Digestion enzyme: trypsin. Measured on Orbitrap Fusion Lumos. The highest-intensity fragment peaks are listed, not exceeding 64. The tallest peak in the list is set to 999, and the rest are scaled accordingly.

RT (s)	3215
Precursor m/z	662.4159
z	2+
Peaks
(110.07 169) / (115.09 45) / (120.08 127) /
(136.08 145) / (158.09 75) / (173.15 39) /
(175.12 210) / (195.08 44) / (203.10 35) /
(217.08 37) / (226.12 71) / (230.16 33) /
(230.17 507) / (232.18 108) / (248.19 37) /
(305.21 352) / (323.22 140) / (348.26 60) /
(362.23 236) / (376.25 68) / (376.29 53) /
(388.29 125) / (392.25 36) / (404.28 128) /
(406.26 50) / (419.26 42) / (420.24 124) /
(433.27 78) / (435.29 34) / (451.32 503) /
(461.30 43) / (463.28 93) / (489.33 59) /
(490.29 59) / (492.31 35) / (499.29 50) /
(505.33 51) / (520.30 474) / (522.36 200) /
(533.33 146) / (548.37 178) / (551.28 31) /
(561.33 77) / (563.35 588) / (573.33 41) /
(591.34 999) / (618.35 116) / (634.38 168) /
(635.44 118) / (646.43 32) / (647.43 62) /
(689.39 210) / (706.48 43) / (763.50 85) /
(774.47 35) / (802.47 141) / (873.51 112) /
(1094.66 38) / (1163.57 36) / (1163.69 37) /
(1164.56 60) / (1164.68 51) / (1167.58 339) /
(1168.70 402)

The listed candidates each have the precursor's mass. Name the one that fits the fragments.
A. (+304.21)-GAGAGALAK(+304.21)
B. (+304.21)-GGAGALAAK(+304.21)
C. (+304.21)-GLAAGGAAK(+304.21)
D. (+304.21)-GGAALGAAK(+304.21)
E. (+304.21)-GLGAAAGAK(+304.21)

Option A.

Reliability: 99%
Marked peaks:
  305.21 tag ion
  362.23 b(1)
  433.27 b(2)
  451.32 y(1)
  490.29 b(3)
  505.33 y(2)-NH3
  522.36 y(2)
  561.33 b(4)
  618.35 b(5)
  635.44 y(3)
  689.39 b(6)
  706.48 y(4)
  763.50 y(5)
  774.47 a(7)
  802.47 b(7)
  873.51 b(8)